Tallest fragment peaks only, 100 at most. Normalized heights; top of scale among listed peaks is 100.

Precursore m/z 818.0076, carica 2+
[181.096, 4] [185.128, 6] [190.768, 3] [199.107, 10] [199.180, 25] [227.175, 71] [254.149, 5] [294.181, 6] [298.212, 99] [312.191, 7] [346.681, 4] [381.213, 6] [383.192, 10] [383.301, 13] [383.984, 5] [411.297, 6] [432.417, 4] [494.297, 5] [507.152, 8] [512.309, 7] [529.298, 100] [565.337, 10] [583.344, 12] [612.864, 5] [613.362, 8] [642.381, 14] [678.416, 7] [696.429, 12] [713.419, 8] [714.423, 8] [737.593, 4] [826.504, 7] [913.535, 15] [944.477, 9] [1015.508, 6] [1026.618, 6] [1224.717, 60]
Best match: LLALPTLSIAIPGVEK, 99%
Elemental formula: C77H135N17O21 | Calculated monoisotopic mass: 1634.0018 Da | Precursor mass error: -0.7 ppm | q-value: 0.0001 | Protein's organism: Chaetomium thermophilum | Precursor neutral mass: 1634.001 Da
Labelled peaks:
181.10 internal PT-H2O
185.13 internal LA
199.11 internal PT
199.18 a2
227.18 b2
254.15 internal PGV
294.18 internal LPT-H2O
298.21 b3
312.19 internal LPT
383.19 internal PGVE
383.30 a4
411.30 b4
512.31 internal PTLSI
529.30 y5
583.34 internal PTLSIA
612.86 y12^2+
613.36 y12^2+ iso1
642.38 y6
713.42 y7
826.50 y8
913.54 y9
1026.62 y10
1224.72 y12

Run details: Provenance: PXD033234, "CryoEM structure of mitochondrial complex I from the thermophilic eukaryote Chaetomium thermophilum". Biological source: Thermochaetoides thermophila. Sample conditions: material: purified mitochondrial complex I. Protein cleavage by trypsin. Acquisition: HCD on Orbitrap Fusion Lumos.